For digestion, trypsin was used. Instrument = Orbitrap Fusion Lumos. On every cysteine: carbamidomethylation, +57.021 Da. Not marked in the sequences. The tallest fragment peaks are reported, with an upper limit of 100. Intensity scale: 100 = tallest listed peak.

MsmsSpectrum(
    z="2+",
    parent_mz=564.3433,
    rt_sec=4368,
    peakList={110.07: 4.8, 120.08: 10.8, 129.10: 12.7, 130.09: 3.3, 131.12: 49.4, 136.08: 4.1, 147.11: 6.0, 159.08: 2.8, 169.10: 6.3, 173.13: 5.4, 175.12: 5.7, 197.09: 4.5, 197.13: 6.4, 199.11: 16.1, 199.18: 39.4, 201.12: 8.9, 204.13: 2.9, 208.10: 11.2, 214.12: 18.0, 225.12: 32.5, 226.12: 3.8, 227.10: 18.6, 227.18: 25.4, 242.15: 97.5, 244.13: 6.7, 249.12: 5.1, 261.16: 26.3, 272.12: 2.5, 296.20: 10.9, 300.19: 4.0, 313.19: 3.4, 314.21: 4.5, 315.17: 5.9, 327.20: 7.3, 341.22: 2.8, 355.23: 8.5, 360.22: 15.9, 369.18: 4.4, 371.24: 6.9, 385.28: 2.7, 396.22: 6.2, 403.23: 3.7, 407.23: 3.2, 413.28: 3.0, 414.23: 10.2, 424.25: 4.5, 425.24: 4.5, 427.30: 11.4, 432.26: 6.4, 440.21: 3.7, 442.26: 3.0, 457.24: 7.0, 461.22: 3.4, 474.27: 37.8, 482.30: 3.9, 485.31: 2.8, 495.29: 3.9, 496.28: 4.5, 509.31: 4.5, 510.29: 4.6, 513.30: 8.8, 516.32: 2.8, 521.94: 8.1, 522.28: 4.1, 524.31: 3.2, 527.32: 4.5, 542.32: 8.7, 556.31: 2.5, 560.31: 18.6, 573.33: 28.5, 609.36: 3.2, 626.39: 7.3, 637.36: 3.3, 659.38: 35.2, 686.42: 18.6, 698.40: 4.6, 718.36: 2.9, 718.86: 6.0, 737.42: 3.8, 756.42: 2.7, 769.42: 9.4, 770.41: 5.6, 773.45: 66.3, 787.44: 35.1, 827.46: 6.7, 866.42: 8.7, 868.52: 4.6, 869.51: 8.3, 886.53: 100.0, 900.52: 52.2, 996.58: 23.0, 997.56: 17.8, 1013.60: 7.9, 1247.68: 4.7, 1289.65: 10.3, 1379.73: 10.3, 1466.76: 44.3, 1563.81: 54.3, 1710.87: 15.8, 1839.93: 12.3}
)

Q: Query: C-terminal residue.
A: That is lysine (K).

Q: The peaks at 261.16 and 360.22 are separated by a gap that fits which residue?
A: Taking the difference yields 99.06, in agreement with valine (V), residue mass 99.07.

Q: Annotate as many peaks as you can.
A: 147.11 = y1, 261.16 = y2, 360.22 = y3, 474.27 = y4, 573.33 = y5, 686.42 = y6, 773.45 = y7, 886.53 = y8, 242.15 = b2, 355.23 = b3, 442.26 = b4, 129.10 = y1-H2O, 130.09 = y1-NH3, 244.13 = y2-NH3, 457.24 = y4-NH3, 556.31 = y5-NH3, 756.42 = y7-NH3, 868.52 = y8-H2O, 869.51 = y8-NH3, 996.58 = y9-H2O, 997.56 = y9-NH3, 225.12 = b2-NH3, 424.25 = b4-H2O, 425.24 = b4-NH3, 296.20 = internal LSL-H2O, 300.19 = internal SLV, 313.19 = internal VNV, 314.21 = internal LSL, 327.20 = internal LVN, 413.28 = internal LSLV, 414.23 = internal SLVN

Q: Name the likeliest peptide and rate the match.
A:
1. LQLSLVNVNK - high

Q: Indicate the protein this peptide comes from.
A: Uncharacterized protein (g.7666, A0A1B6F872, Cuerna arida), residues 181 to 190.

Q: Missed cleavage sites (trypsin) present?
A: No site was missed.

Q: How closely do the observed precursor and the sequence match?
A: The calculated m/z is 564.3428, so the error is +0.9 ppm.

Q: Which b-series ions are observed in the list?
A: b2, b3 and b4.